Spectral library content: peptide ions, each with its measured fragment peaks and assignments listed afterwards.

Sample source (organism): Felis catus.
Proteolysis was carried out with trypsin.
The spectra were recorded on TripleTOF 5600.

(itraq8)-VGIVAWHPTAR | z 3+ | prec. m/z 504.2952
(110.072; 632) "imm H"
(129.102; 50)
(130.066; 120)
(132.080; 70)
(136.076; 137)
(139.089; 49)
(143.110; 117)
(145.100; 116)
(145.112; 59)
(147.113; 80)
(149.115; 53)
(153.109; 94)
(158.089; 74)
(159.091; 617) "imm W"
(159.110; 41)
(160.092; 73)
(162.096; 54)
(163.099; 67)
(163.113; 57)
(171.113; 54) "int GI"
(175.120; 308) "y1"
(181.096; 48) "int PT-18"
(199.108; 48) "int PT"
(201.184; 159)
(203.181; 48)
(205.191; 69)
(219.194; 114)
(235.118; 149) "int HP"
(246.159; 44) "y2"
(304.222; 48)
(305.215; 141)
(307.122; 41)
(312.169; 48)
(323.219; 43)
(324.145; 87) "int WH"
(330.179; 52) "y3-17"
(347.205; 85) "y3"
(367.195; 43)
(376.267; 50)
(376.290; 60) "a1"
(384.231; 43)
(395.182; 56) "int AWH"
(404.278; 302) "b1"
(426.250; 63) "y4-18"
(427.230; 122) "y4-17"
(444.255; 1000) "y4"
(451.316; 102)
(452.284; 45)
(461.271; 71)
(461.300; 786) "b2"
(546.376; 119)
(546.392; 123) "a3"
(574.367; 218)
(574.388; 357) "b3"
(581.313; 211) "y5"
(583.324; 46)
(673.450; 272) "b4"
(744.490; 248) "b5"
(767.381; 106) "y6"
(767.419; 67)
(838.419; 70) "y7"
(838.460; 62)
(902.580; 45)
(937.494; 66) "y8"
Estimated confidence: almost certain, 99%

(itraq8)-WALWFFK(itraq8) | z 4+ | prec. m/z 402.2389
(103.052; 77)
(129.102; 35)
(130.064; 274)
(132.078; 113)
(139.085; 53)
(141.094; 111)
(143.103; 108)
(145.104; 123)
(147.107; 64)
(149.113; 54)
(153.106; 162)
(157.132; 35)
(159.089; 1000) "imm W"
(161.108; 32)
(163.114; 32)
(170.059; 137)
(185.119; 40)
(187.085; 123)
(188.148; 32)
(201.180; 306)
(203.179; 104)
(205.189; 145)
(215.121; 40)
(219.190; 153)
(221.193; 81)
(223.198; 45)
(227.111; 40)
(229.111; 35)
(229.124; 35)
(232.113; 73)
(234.122; 43)
(234.132; 32)
(244.111; 83)
(245.111; 40)
(261.135; 70)
(267.150; 77)
(289.134; 154)
(304.227; 45)
(305.214; 48)
(306.160; 129)
(317.130; 35)
(340.126; 43)
(342.132; 37)
(344.130; 51)
(344.147; 72)
(362.226; 61)
(362.244; 35)
(374.234; 45)
(405.265; 33)
(433.282; 37)
(450.312; 43)
(451.315; 432) "y1"
(463.293; 92) "a1"
(491.286; 242) "b1"
(492.304; 35)
(534.328; 37) "a2"
(562.326; 334) "b2"
(598.359; 48)
(598.381; 115) "y2"
(598.408; 33)
(647.434; 35)
(675.391; 51)
(675.413; 107) "b3"
(745.452; 77) "y3"
Estimated confidence: almost certain, 99%

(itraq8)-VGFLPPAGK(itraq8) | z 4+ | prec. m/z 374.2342
(110.071; 114)
(126.054; 95)
(130.088; 95)
(136.075; 66)
(139.087; 125)
(141.104; 277)
(143.103; 138)
(145.102; 189)
(147.111; 159)
(149.115; 121)
(159.097; 102)
(160.090; 102)
(162.097; 96)
(163.098; 84)
(163.110; 66)
(169.098; 199)
(172.118; 73)
(175.120; 75)
(177.102; 131)
(183.151; 89)
(188.153; 157)
(195.115; 124)
(201.184; 459)
(201.197; 66)
(203.181; 229)
(203.191; 114)
(205.100; 66)
(205.191; 388)
(213.117; 67)
(219.194; 344)
(221.199; 199)
(223.204; 168)
(226.121; 120)
(244.140; 66)
(304.223; 107)
(305.200; 90)
(305.212; 989) "whole tag"
(305.216; 168)
(323.171; 84) "int PPAG"
(341.178; 66)
(361.189; 66)
(372.229; 78)
(376.280; 120) "a1"
(388.250; 67)
(404.276; 726) "b1"
(451.304; 174)
(453.247; 67)
(461.277; 175)
(461.300; 1000) "b2"
(469.277; 227)
(508.333; 508) "y2"
(508.362; 101)
(579.358; 320)
(579.380; 434) "y3"
(580.369; 699) "a3"
(608.348; 319)
(608.367; 610) "b3"
(608.386; 295)
(676.417; 138)
(676.436; 215) "y4"
(676.440; 120)
(721.452; 145) "b4"
(773.466; 174)
(773.495; 145) "y5"
Estimated confidence: almost certain, 99%